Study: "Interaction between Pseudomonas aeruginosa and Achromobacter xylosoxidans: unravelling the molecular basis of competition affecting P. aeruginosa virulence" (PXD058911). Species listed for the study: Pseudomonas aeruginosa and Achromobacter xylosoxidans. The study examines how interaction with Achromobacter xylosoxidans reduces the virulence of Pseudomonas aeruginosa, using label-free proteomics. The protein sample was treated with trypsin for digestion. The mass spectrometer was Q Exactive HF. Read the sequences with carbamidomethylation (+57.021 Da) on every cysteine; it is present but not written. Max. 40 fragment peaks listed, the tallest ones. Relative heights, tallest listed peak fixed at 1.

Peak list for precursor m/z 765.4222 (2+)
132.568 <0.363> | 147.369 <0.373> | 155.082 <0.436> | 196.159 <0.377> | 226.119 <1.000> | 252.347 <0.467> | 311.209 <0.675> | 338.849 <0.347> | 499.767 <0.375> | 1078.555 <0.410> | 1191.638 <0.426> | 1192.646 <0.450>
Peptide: GPALLQDFWLIEK (0.90)
Modified residues: none
Monoisotopic mass: 1528.8290 Da
Bond coverage: 4 of 12
Measured neutral mass: 1528.830 Da
Residues the ladder does not order: G1-P2, Q6-K13
Peak labels:
132.568 <0.363> ? | 147.369 <0.373> ? | 155.082 <0.436> b2 | 196.159 <0.377> ? | 226.119 <1.000> b3 | 252.347 <0.467> ? | 311.209 <0.675> ? | 338.849 <0.347> ? | 499.767 <0.375> ? | 1078.555 <0.410> y8 | 1191.638 <0.426> y9 | 1192.646 <0.450> y9 isotope